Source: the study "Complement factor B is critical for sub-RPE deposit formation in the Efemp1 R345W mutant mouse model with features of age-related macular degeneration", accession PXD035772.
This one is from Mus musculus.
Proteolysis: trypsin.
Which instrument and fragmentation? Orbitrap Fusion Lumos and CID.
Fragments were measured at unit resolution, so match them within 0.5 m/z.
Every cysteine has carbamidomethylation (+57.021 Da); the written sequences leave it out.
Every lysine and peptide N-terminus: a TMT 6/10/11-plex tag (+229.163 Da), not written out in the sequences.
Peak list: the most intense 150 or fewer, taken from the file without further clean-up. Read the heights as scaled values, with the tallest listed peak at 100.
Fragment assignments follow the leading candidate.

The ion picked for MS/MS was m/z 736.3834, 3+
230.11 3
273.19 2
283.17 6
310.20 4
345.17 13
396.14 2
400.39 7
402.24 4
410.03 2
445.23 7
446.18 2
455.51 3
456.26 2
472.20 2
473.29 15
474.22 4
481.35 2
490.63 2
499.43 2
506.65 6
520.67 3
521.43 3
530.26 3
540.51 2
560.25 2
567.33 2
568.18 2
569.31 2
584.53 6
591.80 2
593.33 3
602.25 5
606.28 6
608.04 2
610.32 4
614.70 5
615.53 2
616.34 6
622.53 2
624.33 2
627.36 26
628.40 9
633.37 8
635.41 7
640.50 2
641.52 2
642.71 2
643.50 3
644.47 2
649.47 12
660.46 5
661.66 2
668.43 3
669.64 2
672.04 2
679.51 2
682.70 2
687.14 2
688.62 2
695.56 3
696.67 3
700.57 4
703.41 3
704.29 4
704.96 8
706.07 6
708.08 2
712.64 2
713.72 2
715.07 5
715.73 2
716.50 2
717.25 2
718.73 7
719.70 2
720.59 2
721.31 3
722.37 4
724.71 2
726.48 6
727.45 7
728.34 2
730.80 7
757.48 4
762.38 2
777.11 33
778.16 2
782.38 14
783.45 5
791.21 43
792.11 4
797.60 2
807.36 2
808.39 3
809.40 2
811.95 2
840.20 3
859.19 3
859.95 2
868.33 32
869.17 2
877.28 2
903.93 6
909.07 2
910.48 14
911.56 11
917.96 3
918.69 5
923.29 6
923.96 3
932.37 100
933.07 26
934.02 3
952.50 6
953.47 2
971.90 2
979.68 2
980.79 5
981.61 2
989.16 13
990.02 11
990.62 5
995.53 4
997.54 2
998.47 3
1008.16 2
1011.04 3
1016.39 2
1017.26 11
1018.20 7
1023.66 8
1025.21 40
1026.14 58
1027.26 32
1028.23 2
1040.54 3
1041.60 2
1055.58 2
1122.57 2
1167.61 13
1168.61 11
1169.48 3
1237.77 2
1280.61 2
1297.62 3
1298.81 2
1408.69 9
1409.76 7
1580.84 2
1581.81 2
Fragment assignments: 473.29 (y4), 530.26 (y5 +G), 627.36 (y6 +P), 910.48 (y9 +P[Oxidation]GL), 997.54 (y10 +S), 1167.61 (y12 +P[Oxidation]G), 1408.69 (y15 +P[Oxidation]GA), 704.96 (y15(2+)), 402.24 (b2 +DG), 1040.54 (b9), 1297.62 (b12 +P[Oxidation]GS), 649.47 (b12(2+)), 1580.84 (b15 +P[Oxidation]GL), 791.21 (b15(2+)), 1017.26 (b20(2+)), 610.32 (y6-NH3), 952.50 (b8-NH3), 445.23 (a3), 345.17 (y3 or b1), 868.33 (y18(2+) or b17(2+)), 932.37 (y20(2+) or b18(2+)), 474.22 (y4 iso1), 628.40 (y6 iso1), 953.47 (b8-NH3 iso1), 1041.60 (b9 iso1), 1168.61 (y12 iso1), 1298.81 (b12 iso1), 1409.76 (y15 iso1), 1581.81 (b15 iso1)
Top hit: DGAP[Oxidation]GRP[Oxidation]GAP[Oxidation]GSP[Oxidation]GLPGQIGR
Probability: 0.70
Other contenders: other, 0.30
Precursor neutral mass: 2206.128 Da